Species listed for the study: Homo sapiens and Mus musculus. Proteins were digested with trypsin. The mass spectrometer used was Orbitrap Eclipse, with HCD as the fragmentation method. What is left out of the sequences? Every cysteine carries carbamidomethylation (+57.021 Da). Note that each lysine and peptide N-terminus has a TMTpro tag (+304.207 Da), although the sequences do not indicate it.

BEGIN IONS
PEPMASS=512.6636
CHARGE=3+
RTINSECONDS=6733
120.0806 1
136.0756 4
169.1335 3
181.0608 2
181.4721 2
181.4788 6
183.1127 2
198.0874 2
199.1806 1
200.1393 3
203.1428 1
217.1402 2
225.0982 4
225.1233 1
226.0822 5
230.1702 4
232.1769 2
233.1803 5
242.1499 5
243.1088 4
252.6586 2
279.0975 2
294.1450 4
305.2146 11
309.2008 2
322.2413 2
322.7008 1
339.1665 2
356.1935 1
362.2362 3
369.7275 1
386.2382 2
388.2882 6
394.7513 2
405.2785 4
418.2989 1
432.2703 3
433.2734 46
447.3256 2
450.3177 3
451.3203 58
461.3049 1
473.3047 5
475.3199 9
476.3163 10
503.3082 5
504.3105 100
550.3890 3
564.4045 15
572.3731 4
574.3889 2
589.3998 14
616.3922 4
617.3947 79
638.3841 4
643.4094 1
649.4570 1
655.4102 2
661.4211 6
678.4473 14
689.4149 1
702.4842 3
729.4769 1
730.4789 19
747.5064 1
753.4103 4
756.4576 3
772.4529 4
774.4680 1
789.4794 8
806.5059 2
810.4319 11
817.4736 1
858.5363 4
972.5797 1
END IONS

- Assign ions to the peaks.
  451.3203 is y1 +K | 564.4045 is y2 +L | 678.4473 is y3 +N | 806.5059 is y4 +Q | 433.2734 is b1 +Q | 504.3105 is b2 +A | 617.3947 is b3 +L | 730.4789 is b4 +L | 858.5363 is b5 +Q | 972.5797 is b6 +N | 661.4211 is y3-NH3 | 789.4794 is y4-NH3 | 405.2785 is a1 | 476.3163 is a2 | 589.3998 is a3 | 702.4842 is a4 | 242.1499 is LQ internal | 243.1088 is QN internal | 356.1935 is LQN internal | 305.2146 is cleaved tag

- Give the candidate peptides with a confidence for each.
  - QALLQNLK, probability 99%